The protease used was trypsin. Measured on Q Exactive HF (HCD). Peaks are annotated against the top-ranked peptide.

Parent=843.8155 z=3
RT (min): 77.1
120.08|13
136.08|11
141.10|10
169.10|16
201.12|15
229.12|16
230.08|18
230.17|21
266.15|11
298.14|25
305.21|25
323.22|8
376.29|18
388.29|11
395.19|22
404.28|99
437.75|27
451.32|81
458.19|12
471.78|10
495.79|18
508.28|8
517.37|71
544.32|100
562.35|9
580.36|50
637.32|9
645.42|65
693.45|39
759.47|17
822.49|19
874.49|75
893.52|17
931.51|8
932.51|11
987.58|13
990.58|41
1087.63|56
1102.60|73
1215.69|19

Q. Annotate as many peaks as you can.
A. 451.32 is y1+ | 580.36 is y2+ | 693.45 is y3+ | 822.49 is y4+ | 893.52 is y5+ | 990.58 is y6+ | 495.79 is y6++ | 1087.63 is y7+ | 544.32 is y7++ | 404.28 is b1+ | 517.37 is b2+ | 645.42 is b3+ | 759.47 is b4+ | 874.49 is b5+ | 987.58 is b6+ | 1102.60 is b7+ | 1215.69 is b8+ | 562.35 is y2-H2O+ | 376.29 is a1+ | 141.10 is internal-PA-CO | 169.10 is internal-PA | 201.12 is internal-DI-CO | 229.12 is internal-DI | 230.08 is internal-ND | 266.15 is internal-PPA | 298.14 is internal-PAE | 395.19 is internal-PPAE | 458.19 is internal-NDID | 508.28 is internal-PPAEL | 637.32 is internal-PPAELE | 305.21 is cleaved tag

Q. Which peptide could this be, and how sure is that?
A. (tmtpro)-VLQNDIDLLNPPAELEK(tmtpro)
Match probability: 99%

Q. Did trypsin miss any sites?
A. There are none.

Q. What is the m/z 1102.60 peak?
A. For m/z 1102.60, the assignment is b7+: the first 7 residues (VLQNDID), charge 1+.

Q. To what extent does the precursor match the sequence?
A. Theoretical m/z = 843.8188, thus error = -4.0 ppm.

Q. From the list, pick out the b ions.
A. b1, b2, b3, b4, b5, b6, b7 and b8.